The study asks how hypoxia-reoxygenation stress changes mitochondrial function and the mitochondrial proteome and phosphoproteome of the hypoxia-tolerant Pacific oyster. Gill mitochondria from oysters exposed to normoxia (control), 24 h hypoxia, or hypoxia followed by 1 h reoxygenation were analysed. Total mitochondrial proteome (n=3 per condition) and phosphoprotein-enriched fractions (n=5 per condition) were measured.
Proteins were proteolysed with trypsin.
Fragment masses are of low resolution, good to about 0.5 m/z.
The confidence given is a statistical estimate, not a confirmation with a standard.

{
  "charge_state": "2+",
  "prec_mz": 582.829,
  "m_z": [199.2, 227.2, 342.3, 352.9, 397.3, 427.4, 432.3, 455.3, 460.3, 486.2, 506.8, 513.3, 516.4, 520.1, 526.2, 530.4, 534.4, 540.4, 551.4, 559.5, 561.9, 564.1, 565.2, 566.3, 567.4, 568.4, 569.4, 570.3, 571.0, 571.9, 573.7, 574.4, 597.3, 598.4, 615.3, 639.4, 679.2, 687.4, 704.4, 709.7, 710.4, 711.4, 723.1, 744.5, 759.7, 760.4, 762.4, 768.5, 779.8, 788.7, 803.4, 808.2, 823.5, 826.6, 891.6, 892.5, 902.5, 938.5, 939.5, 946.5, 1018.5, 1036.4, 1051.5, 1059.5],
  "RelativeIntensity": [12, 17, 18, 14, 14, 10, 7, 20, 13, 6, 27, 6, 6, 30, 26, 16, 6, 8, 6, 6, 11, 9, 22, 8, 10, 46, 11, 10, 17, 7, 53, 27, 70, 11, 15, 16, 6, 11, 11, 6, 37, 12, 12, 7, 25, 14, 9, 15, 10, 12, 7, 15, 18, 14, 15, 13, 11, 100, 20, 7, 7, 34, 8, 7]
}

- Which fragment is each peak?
  397.3 is y(3) +SYK, 526.2 is y(4) +E, 597.3 is y(5) +A, 710.4 is y(6) +L, 823.5 is y(7) +L, 938.5 is y(8) +D, 1051.5 is y(9) +L, 227.2 is b(2) +LL, 342.3 is b(3) +D, 455.3 is b(4) +L, 568.4 is b(5) +L, 639.4 is b(6) +A, 768.5 is b(7) +E, 1018.5 is b(9) +SY, 551.4 is b(5)-NH3, 199.2 is a(2), 427.4 is a(4), 540.4 is a(5), 573.7 is parent-H2O 2+, 569.4 is b(5) isotope, 598.4 is y(5) isotope, 711.4 is y(6) isotope, 939.5 is y(8) isotope

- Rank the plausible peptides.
  LLDLLAESYK (near certain, 99%)

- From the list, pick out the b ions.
  b2, b3, b4, b5, b6, b7 and b9.

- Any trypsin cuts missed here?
  It has none.

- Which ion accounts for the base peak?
  Peak at m/z 938.5, assigned y(8): the last 8 residues (DLLAESYK), charge 1+.

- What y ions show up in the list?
  y3, y4, y5, y6, y7, y8 and y9.